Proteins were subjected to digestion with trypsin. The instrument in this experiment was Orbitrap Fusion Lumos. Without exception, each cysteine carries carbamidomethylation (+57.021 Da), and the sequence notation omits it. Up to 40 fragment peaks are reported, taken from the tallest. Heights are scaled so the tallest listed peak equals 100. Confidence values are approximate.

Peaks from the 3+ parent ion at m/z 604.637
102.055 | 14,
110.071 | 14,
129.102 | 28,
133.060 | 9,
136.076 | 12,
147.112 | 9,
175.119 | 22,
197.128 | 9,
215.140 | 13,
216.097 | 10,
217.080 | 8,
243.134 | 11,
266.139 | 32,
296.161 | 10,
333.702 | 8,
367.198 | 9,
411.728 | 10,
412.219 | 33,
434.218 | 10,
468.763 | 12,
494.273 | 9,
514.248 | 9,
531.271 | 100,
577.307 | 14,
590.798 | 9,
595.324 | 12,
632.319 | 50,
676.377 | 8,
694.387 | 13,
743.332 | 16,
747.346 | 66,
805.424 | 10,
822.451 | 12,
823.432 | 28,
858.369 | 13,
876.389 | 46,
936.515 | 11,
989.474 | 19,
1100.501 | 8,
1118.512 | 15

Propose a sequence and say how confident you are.
KIN(deam)HTVELEDTPCVR (85%)

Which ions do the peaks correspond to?
102.055,imm E
110.071,imm H
175.119,y1
215.140,internal EL-28
217.080,internal DT
243.134,internal EL
266.139,y4^2
412.219,b7^2
434.218,y3
468.763,b8^2
494.273,b4
514.248,y4-17
531.271,y4
577.307,b5-18
590.798,b10^2
595.324,b5
632.319,y5
676.377,b6-18
694.387,b6
747.346,y6
805.424,b7-18
823.432,b7
876.389,y7
936.515,b8
989.474,y8
1100.501,y9-18
1118.512,y9

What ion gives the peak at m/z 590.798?
The ion at m/z 590.798 is b10^2, corresponding to the first 10 residues (KINHTVELED), charge 2+.

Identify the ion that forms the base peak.
Ion: y4. m/z: 531.271. Corresponds to the last 4 residues (PCVR), charge 1+.

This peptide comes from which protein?
Large ribosomal subunit protein uL30 (rpmD, Q9KP02), residues 30 to 44.